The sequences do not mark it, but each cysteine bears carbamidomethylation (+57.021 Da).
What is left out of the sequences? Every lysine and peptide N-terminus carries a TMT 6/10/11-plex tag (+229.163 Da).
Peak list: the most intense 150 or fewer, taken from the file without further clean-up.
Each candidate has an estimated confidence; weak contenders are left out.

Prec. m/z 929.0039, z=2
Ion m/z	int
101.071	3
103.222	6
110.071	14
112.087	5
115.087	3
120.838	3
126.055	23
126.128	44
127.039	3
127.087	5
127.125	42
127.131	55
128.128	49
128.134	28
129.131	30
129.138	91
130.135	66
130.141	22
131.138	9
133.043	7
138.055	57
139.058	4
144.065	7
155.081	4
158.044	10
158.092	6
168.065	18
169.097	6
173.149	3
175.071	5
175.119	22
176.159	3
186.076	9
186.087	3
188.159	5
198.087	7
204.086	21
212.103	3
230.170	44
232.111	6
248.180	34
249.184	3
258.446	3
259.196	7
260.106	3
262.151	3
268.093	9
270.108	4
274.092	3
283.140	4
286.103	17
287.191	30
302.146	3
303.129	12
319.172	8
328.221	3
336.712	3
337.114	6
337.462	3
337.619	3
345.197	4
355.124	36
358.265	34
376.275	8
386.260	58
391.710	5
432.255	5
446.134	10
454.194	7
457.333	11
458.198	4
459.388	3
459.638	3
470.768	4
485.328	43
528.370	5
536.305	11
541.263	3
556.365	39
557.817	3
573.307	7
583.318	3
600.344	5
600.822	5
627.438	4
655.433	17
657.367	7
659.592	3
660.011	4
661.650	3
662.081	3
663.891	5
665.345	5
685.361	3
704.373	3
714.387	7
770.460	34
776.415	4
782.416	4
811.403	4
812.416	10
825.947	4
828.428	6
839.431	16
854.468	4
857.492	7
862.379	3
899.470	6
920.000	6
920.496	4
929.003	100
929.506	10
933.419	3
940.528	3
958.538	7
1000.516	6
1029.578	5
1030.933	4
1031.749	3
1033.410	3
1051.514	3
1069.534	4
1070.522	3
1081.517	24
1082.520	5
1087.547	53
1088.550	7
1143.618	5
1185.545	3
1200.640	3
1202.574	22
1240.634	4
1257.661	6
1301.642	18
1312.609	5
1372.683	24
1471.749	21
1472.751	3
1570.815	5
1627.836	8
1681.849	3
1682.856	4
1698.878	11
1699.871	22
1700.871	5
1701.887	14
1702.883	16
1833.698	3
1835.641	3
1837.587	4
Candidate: GVVAVDSTANGGPALGSR - very strong
PTMs: only the fixed ones
Formula: C75[13C]4H134N23[15N]O27
Theoretical neutral mass: 1855.9955 Da
Precursor error: -1.2 ppm
Bonds covered: 16 of 17
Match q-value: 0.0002
Protein match: Amino acid transporter (Slc1a5, Q5U647)
Residues: 12-29
Protein's organism: Mus musculus
Measured neutral mass: 1855.993 Da
Order not fixed by the main ion series: P13-A14
Labelled peaks: immonium R-NH3 = 112.087 | reporter ion = 126.128 | internal GP-CO = 127.087 | reporter ion = 127.125 | reporter ion = 127.131 | reporter ion = 128.128 | reporter ion = 128.134 | reporter ion = 129.131 | reporter ion = 129.138 | reporter ion = 130.135 | reporter ion = 130.141 | reporter ion = 131.138 | internal GP = 155.081 | y1-NH3 = 158.092 | internal PA = 169.097 | y1 = 175.119 | internal AN = 186.087 | internal GGP = 212.103 | cleaved tag = 230.170 | a1 = 259.196 | y2 = 262.151 | internal GGPA = 283.140 | b1 = 287.191 | y3-NH3 = 302.146 | y3 = 319.172 | a2 = 358.265 | b2 = 386.260 | y4 = 432.255 | a3 = 457.333 | b3 = 485.328 | a4 = 528.370 | b4 = 556.365 | y6-NH3 = 583.318 | y6 = 600.344 | a5 = 627.438 | b5 = 655.433 | y7 = 657.367 | y8 = 714.387 | b6 = 770.460 | y9-NH3 = 811.403 | y9 = 828.428 | b7 = 857.492 | y10 = 899.470 | parent-H2O++ = 920.000 | parent-H2O++ M+1 = 920.496 | parent++ = 929.003 | parent++ M+1 = 929.506 | b8-H2O = 940.528 | b8 = 958.538 | y11 = 1000.516 | b9 = 1029.578 | y12-H2O = 1069.534 | y12-NH3 = 1070.522 | y12 = 1087.547 | y12 M+1 = 1088.550 | b10 = 1143.618 | y13-NH3 = 1185.545 | b11 = 1200.640 | y13 = 1202.574 | b12-NH3 = 1240.634 | b12 = 1257.661 | y14 = 1301.642 | y15 = 1372.683 | y16 = 1471.749 | y16 M+1 = 1472.751 | y17 = 1570.815

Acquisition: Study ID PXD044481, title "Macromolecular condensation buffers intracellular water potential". The sample was prepared from Mus musculus. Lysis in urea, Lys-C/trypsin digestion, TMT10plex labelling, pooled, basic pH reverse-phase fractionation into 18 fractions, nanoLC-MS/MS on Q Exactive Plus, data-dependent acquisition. Sample conditions: material: primary lung fibroblasts; tmt channels: control, hypoosmotic, hyperosmotic, low temperature, high temperature (duplicates) mixed in one run. Protease: trypsin. Frag. method: HCD.